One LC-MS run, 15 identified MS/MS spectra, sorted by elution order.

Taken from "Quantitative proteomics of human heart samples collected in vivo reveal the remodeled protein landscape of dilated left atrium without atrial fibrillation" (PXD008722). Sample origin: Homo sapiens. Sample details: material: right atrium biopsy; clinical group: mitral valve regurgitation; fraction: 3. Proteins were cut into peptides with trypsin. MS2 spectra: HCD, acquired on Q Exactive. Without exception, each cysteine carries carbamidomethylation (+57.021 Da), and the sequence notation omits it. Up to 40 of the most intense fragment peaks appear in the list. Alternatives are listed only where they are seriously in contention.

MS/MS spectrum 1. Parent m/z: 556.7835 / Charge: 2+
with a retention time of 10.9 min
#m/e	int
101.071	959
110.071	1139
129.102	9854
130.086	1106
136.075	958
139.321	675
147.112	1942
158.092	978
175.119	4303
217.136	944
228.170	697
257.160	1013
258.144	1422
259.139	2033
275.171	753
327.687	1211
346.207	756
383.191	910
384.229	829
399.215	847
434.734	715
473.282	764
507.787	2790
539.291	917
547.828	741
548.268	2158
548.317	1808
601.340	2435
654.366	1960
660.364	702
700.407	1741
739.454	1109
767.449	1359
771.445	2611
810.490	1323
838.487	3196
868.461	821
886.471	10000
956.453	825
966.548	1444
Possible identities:
- RNVYQNYR: high, 90%
Monoisotopic mass: 1111.5523 Da; Mass error: +0.1 ppm; Matched intensity: 16%; Bonds covered: 2 of 7
Peak assignments:
mz,ion
175.119,y1
956.453,y7
158.092,y1-NH3
258.144,b4-H2O^2
548.268,precursor-NH3^2
101.071,imm Q
136.075,imm Y

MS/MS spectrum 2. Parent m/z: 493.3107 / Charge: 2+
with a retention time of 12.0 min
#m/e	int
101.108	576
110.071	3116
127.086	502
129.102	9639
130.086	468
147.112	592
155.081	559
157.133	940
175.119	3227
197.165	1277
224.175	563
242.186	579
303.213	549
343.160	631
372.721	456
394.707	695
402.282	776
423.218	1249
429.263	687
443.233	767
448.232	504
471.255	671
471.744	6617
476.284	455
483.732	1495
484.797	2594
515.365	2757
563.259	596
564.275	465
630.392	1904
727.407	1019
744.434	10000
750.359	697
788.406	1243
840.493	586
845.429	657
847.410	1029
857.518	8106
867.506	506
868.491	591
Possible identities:
- KLNDLVKR: very high, 99%
Monoisotopic mass: 984.6080 Da; Mass error: -1.2 ppm; Matched intensity: 51%; Bonds covered: 7 of 7
Peak assignments:
mz,ion
175.119,y1
303.213,y2
402.282,y3
515.365,y4
630.392,y5
744.434,y6
372.721,y6^2
857.518,y7
429.263,y7^2
242.186,b2
471.255,b4
727.407,y6-NH3
840.493,y7-NH3
224.175,b2-H2O
101.108,a1
484.797,precursor-NH3^2
343.160,LND internal

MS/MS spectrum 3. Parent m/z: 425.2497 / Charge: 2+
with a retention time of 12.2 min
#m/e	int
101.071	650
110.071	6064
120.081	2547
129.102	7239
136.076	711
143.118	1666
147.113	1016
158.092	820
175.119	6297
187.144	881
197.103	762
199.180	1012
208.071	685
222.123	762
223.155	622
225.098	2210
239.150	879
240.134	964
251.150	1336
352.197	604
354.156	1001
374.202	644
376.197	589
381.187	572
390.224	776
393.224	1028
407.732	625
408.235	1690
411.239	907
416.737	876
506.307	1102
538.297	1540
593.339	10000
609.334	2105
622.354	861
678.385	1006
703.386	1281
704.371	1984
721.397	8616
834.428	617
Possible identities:
- KQSLFAR: very high, 99%
Monoisotopic mass: 848.4868 Da; Mass error: -2.3 ppm; Matched intensity: 51%; Bonds covered: 5 of 6
Peak assignments:
mz,ion
175.119,y1
393.224,y3
506.307,y4
593.339,y5
721.397,y6
158.092,y1-NH3
376.197,y3-NH3
703.386,y6-H2O
704.371,y6-NH3
352.197,y6-H2O^2
239.150,b2-H2O
240.134,b2-NH3
416.737,precursor-NH3^2
101.071,imm Q
120.081,imm F

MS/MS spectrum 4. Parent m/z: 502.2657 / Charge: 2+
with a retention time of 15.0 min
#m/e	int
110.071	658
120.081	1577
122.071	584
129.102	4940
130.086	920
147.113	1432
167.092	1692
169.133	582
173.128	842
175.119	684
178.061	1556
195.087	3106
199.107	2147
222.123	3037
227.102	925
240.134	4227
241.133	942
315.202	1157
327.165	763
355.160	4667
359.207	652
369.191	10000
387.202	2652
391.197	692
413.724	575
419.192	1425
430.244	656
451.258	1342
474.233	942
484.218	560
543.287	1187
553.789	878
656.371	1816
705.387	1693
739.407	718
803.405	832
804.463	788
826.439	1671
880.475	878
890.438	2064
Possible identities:
- ISM(ox)INNPAK: high, 90%
Monoisotopic mass: 1002.5168 Da; Mass error: +0.0 ppm; Matched intensity: 26%; Bonds covered: 6 of 8
Peak assignments:
mz,ion
147.113,y1
315.202,y3
543.287,y5
656.371,y6
803.405,y7
890.438,y8
129.102,y1-H2O
130.086,y1-NH3
739.407,y7-CH4SO
826.439,y8-CH4SO
173.128,a2

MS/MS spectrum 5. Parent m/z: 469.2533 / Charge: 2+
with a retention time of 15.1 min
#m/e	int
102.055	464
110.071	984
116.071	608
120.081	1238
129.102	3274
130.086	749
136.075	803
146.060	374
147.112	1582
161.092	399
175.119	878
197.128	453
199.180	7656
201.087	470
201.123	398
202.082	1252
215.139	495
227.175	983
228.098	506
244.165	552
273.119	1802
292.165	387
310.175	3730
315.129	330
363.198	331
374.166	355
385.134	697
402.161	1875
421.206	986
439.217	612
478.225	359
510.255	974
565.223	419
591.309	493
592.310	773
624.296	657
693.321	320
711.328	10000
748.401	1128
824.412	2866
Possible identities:
- IISNAEYK: very high, 99%
Monoisotopic mass: 936.4916 Da; Mass error: +0.4 ppm; Matched intensity: 79%; Bonds covered: 7 of 7
Peak assignments:
mz,ion
147.112,y1
310.175,y2
439.217,y3
510.255,y4
624.296,y5
711.328,y6
824.412,y7
227.175,b2
129.102,y1-H2O
130.086,y1-NH3
292.165,y2-H2O
421.206,y3-H2O
693.321,y6-H2O
199.180,a2
201.087,AE internal
201.123,IS internal
202.082,SN internal
273.119,SNA internal
315.129,NAE internal
402.161,SNAE internal
102.055,imm E
136.075,imm Y

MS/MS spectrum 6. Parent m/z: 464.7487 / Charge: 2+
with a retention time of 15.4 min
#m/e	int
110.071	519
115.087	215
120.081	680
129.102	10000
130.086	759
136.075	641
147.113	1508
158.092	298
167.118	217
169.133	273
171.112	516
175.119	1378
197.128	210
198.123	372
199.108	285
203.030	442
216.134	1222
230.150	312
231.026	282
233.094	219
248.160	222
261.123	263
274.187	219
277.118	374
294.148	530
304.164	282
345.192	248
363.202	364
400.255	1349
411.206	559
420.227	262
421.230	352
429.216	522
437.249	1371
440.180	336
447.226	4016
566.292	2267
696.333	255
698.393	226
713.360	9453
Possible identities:
- SKFEYVR: very high, 99%
Monoisotopic mass: 927.4814 Da; Mass error: +1.5 ppm; Matched intensity: 47%; Bonds covered: 6 of 6
Peak assignments:
mz,ion
175.119,y1
274.187,y2
437.249,y3
566.292,y4
713.360,y5
421.230,y6^2
216.134,b2
363.202,b3
158.092,y1-NH3
420.227,y3-NH3
696.333,y5-NH3
198.123,b2-H2O
199.108,b2-NH3
345.192,b3-H2O
277.118,FE internal
440.180,FEY internal
120.081,imm F
136.075,imm Y

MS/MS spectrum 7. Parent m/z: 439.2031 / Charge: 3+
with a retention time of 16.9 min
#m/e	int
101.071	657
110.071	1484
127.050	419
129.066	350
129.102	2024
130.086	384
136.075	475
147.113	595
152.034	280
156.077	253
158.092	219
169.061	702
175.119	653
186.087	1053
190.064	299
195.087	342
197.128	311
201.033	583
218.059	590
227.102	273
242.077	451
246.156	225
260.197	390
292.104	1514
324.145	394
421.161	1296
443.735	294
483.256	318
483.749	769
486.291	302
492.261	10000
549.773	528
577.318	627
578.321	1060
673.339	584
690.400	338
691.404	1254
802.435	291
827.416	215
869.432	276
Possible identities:
- GCDPGRGPTWGR: high, 90%
Monoisotopic mass: 1314.5888 Da; Mass error: -1.0 ppm; Matched intensity: 44%; Bonds covered: 5 of 11
Peak assignments:
mz,ion
175.119,y1
673.339,y6
443.735,y8^2
492.261,y9^2
549.773,y10^2
218.059,b2
158.092,y1-NH3
869.432,y8-NH3
483.256,y9-H2O^2
483.749,y9-NH3^2
190.064,a2

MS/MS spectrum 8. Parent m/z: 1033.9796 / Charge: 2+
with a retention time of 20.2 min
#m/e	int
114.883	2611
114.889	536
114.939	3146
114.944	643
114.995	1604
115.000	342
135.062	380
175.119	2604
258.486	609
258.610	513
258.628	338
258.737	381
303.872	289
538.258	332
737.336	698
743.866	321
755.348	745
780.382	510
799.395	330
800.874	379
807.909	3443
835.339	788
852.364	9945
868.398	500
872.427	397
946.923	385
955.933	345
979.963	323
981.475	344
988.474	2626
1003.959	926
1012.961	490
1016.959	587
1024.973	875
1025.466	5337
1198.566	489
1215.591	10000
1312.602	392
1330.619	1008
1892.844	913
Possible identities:
- YCEKRDPHLACVAYER: very high, 99%
Monoisotopic mass: 2065.9462 Da; Mass error: -0.8 ppm; Matched intensity: 69%; Bonds covered: 10 of 15
Peak assignments:
mz,ion
175.119,y1
538.258,y4
868.398,y7
981.475,y8
1215.591,y10
1330.619,y11
743.866,y12^2
807.909,y13^2
872.427,y14^2
737.336,b5
852.364,b6
800.874,b13^2
1892.844,b15
946.923,b15^2
1198.566,y10-NH3
1312.602,y11-H2O
799.395,y13-NH3^2
835.339,b6-NH3
1024.973,precursor-H2O^2
1025.466,precursor-NH3^2

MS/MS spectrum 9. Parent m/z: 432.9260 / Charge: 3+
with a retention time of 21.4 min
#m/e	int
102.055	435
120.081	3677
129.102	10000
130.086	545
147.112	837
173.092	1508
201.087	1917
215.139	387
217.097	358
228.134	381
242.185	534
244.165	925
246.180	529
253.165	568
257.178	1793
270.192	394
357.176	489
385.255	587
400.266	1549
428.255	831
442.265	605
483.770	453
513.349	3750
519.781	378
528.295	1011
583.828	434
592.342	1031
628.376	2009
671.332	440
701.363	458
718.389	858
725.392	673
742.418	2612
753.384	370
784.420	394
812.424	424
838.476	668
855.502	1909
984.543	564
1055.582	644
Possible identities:
- LKAELNDIRPK: very high, 99%
Monoisotopic mass: 1295.7561 Da; Mass error: +0.0 ppm; Matched intensity: 82%; Bonds covered: 10 of 10
Peak assignments:
mz,ion
147.112,y1
244.165,y2
400.266,y3
513.349,y4
257.178,y4^2
628.376,y5
742.418,y6
855.502,y7
428.255,y7^2
984.543,y8
1055.582,y9
528.295,y9^2
592.342,y10^2
242.185,b2
442.265,b4
784.420,b7
129.102,y1-H2O
130.086,y1-NH3
725.392,y6-NH3
838.476,y7-NH3
483.770,y8-H2O^2
519.781,y9-NH3^2
583.828,y10-NH3^2
173.092,AE-CO internal
201.087,AE internal
228.134,LN internal
270.192,IR internal
357.176,ELN internal
102.055,imm E

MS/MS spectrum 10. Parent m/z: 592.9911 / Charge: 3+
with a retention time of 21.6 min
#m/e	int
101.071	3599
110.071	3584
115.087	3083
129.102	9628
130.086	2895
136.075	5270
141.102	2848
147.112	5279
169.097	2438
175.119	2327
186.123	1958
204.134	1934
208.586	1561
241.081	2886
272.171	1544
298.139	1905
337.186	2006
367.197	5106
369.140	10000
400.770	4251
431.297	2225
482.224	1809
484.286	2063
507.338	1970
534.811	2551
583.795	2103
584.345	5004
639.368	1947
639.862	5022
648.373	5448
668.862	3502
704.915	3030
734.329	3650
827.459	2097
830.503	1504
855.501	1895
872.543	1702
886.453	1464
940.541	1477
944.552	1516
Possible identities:
- (pyro)-QEQIQVTHGKVDVGKK: very high, 99%
Monoisotopic mass: 1775.9530 Da; Mass error: -0.9 ppm; Matched intensity: 56%; Bonds covered: 9 of 15
Peak assignments:
mz,ion
147.112,y1
431.297,y4
830.503,y8
484.286,y9^2
534.811,y10^2
584.345,y11^2
648.373,y12^2
704.915,y13^2
241.081,b2
369.140,b3
482.224,b4
129.102,y1-H2O
130.086,y1-NH3
639.368,y12-H2O^2
639.862,y12-NH3^2
186.123,GK internal
101.071,imm Q
110.071,imm H

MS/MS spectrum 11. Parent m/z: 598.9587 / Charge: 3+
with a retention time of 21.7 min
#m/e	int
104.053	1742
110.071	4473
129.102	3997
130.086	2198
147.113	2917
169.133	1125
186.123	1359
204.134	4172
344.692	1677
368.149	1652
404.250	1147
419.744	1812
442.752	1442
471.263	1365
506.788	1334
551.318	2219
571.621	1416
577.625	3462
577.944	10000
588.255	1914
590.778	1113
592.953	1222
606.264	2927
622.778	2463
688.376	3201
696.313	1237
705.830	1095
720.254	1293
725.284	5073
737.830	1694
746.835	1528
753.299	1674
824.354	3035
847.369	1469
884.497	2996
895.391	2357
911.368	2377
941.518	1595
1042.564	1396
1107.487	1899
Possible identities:
- RTCSTM(ox)TGPVHFTVGK: very high, 99%
Monoisotopic mass: 1793.8553 Da; Mass error: -0.6 ppm; Matched intensity: 68%; Bonds covered: 10 of 15
Peak assignments:
mz,ion
147.113,y1
204.134,y2
404.250,y4
551.318,y5
688.376,y6
344.692,y6^2
884.497,y8
442.752,y8^2
941.518,y9
471.263,y9^2
1042.564,y10
606.264,b5
753.299,b6
911.368,b8
1107.487,b10
622.778,b11^2
696.313,b12^2
746.835,b13^2
129.102,y1-H2O
130.086,y1-NH3
186.123,y2-H2O
588.255,b5-H2O
368.149,b6-H2O^2
847.369,b8-CH4SO
737.830,b13-H2O^2
577.625,precursor-CH4SO^3
592.953,precursor-H2O^3
104.053,imm M
110.071,imm H

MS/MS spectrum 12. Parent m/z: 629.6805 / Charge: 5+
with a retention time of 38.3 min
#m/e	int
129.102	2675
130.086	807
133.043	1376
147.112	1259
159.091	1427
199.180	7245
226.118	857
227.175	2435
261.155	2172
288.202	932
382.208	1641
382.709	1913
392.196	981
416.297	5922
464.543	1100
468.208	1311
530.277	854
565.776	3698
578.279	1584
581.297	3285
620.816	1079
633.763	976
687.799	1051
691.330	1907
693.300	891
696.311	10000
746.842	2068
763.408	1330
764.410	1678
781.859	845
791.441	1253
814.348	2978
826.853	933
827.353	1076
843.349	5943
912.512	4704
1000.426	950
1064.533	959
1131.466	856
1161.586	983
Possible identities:
- LIEFYKHESCGQCTPCREGVDWMNK: high, 90%
Monoisotopic mass: 3143.3722 Da; Mass error: -1.9 ppm; Matched intensity: 50%; Bonds covered: 9 of 24
Peak assignments:
mz,ion
147.112,y1
261.155,y2
392.196,y3
578.279,y4
693.300,y5
696.311,y11^2
464.543,y11^3
227.175,b2
746.842,b12^2
826.853,b13^2
129.102,y1-H2O
130.086,y1-NH3
687.799,y11-NH3^2
565.776,b9-NH3^2
199.180,a2
133.043,imm C(cam)
159.091,imm W
827.353,b13^2 M+1

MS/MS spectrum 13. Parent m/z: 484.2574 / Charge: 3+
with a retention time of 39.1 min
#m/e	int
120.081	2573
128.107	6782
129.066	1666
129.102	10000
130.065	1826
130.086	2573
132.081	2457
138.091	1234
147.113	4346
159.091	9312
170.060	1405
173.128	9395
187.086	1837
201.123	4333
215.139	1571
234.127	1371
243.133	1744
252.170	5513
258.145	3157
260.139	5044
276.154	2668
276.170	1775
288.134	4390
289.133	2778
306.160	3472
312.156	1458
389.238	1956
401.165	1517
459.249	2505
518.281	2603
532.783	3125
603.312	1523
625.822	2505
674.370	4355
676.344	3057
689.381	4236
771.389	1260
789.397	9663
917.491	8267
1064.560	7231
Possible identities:
- VTWFKDGVEIEK: very high, 99%
Monoisotopic mass: 1449.7504 Da; Mass error: -0.0 ppm; Matched intensity: 75%; Bonds covered: 10 of 11
Peak assignments:
mz,ion
147.113,y1
276.154,y2
389.238,y3
518.281,y4
674.370,y6
789.397,y7
917.491,y8
459.249,y8^2
1064.560,y9
532.783,y9^2
625.822,y10^2
676.344,y11^2
201.123,b2
129.102,y1-H2O
130.086,y1-NH3
258.145,y2-H2O
771.389,y7-H2O
173.128,a2
215.139,EI-CO internal
243.133,EI internal
260.139,TW-CO internal
276.170,FK internal
288.134,TW internal
401.165,DGVE internal
120.081,imm F
159.091,imm W

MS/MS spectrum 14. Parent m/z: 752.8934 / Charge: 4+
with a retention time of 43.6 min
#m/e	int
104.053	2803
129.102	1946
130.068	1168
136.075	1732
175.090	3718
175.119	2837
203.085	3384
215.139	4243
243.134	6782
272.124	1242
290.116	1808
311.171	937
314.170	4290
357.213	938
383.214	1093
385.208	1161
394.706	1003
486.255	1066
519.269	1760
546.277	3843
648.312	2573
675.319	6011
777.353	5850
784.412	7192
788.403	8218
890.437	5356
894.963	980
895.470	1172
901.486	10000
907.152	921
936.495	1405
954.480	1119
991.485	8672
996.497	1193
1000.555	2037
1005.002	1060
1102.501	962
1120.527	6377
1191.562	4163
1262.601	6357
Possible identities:
- MASPVNVKEEVKEPPGTNTVILEYAHR: high, 90%
Monoisotopic mass: 3007.5437 Da; Mass error: +0.3 ppm; Matched intensity: 57%; Bonds covered: 11 of 26
Peak assignments:
mz,ion
175.119,y1
383.214,y3
546.277,y4
675.319,y5
788.403,y6
394.706,y6^2
901.486,y7
1000.555,y8
784.412,y14^2
907.152,y24^3
203.085,b2
290.116,b3
954.480,b18^2
1005.002,b19^2
996.497,b19-NH3^2
175.090,a2
215.139,LE-CO internal
243.134,LE internal
311.171,PVN internal
357.213,VKE internal
486.255,VKEE internal
104.053,imm M
136.075,imm Y

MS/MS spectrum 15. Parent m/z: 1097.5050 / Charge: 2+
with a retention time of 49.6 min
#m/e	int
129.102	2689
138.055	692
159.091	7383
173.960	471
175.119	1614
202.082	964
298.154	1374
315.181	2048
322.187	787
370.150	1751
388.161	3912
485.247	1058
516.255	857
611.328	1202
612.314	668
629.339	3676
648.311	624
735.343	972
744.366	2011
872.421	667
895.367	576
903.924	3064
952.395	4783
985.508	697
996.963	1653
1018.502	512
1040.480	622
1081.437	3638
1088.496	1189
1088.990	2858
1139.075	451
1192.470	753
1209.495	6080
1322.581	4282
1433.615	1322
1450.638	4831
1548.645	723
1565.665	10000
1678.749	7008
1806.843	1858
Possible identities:
- NSWKIDQLQEGCSYYFR: very high, 99%
Monoisotopic mass: 2192.9949 Da; Mass error: +0.2 ppm; Matched intensity: 93%; Bonds covered: 16 of 16
Peak assignments:
mz,ion
175.119,y1
322.187,y2
485.247,y3
648.311,y4
735.343,y5
895.367,y6
952.395,y7
1081.437,y8
1209.495,y9
1322.581,y10
1450.638,y11
1565.665,y12
1678.749,y13
1806.843,y14
903.924,y14^2
996.963,y15^2
1040.480,y16^2
202.082,b2
388.161,b3
516.255,b4
629.339,b5
744.366,b6
872.421,b7
985.508,b8
1192.470,y9-NH3
1433.615,y11-NH3
1548.645,y12-NH3
370.150,b3-H2O
611.328,b5-H2O
612.314,b5-NH3
1088.496,precursor-H2O^2
1088.990,precursor-NH3^2
315.181,WK internal
159.091,imm W